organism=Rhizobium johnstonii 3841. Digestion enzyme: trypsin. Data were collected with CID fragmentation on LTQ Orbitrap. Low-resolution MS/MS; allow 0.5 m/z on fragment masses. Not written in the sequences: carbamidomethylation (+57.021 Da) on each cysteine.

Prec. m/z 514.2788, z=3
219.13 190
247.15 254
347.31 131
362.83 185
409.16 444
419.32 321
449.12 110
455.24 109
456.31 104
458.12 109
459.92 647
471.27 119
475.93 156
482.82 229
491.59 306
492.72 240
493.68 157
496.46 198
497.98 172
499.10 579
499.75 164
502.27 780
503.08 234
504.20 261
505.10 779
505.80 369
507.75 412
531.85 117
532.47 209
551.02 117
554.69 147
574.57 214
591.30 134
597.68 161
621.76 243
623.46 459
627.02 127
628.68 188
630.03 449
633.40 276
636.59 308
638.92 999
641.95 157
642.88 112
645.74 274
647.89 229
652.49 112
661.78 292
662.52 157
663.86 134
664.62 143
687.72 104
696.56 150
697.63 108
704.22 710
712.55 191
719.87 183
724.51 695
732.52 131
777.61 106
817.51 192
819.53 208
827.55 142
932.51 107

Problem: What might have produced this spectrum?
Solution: VFESGAILTYLAEK (secure)

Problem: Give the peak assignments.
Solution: 502.27 -> b5-18 or y9-18(2+), 704.22 -> b7, 724.51 -> y6, 459.92 -> b9(2+), 623.46 -> y5, 409.16 -> b8(2+), 419.32 -> y7(2+), 633.40 -> b12(2+), 247.15 -> b2, 647.89 -> y12(2+), 817.51 -> b8, 219.13 -> a2, 362.83 -> y6(2+), 475.93 -> y8(2+), 591.30 -> b6, 347.31 -> y3

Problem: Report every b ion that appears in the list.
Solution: b2, b6, b7, b8, b9 and b12.

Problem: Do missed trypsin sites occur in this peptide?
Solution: None were missed.

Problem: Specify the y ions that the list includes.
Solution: y3, y5, y6, y7, y8 and y12.